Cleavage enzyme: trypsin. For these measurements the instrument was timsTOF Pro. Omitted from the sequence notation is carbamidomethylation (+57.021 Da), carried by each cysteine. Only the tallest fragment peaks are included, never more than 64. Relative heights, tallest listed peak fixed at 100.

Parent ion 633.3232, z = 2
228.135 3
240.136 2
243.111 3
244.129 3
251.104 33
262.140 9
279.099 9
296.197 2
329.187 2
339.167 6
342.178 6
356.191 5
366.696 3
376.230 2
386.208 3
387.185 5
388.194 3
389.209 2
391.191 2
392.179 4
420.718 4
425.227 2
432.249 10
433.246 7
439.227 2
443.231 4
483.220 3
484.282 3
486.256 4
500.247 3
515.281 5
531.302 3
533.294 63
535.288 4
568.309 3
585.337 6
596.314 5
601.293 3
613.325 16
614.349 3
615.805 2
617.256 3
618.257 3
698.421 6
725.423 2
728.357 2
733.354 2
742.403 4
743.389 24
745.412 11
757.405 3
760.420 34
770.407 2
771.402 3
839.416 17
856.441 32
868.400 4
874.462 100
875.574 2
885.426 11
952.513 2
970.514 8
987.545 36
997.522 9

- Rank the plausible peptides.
    DYINQVTGIDK - 99%

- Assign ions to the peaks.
  228.14,int. IN
243.11,int. NQ
244.13,y2-H2O
251.10,a2
262.14,y2
279.10,b2
342.18,int. NQV
356.19,int. INQ
387.19,int. TGID
392.18,b3
432.25,y4
515.28,y5-H2O
533.29,y5
614.35,y6-H2O
617.26,b5-NH3
733.35,b6
742.40,y7-H2O
743.39,y7-NH3
760.42,y7
874.46,y8
970.51,y9-NH3
987.55,y9

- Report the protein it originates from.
  Galactose-specific lectin nattectin-like (A0A8C9XA26, Sander lucioperca), residues 75 to 85 (other genes whose proteins hold it: 1).

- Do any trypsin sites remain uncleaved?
  None were missed.

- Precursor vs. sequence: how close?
  The calculated value is m/z 633.3222, and the resulting error is +1.5 ppm.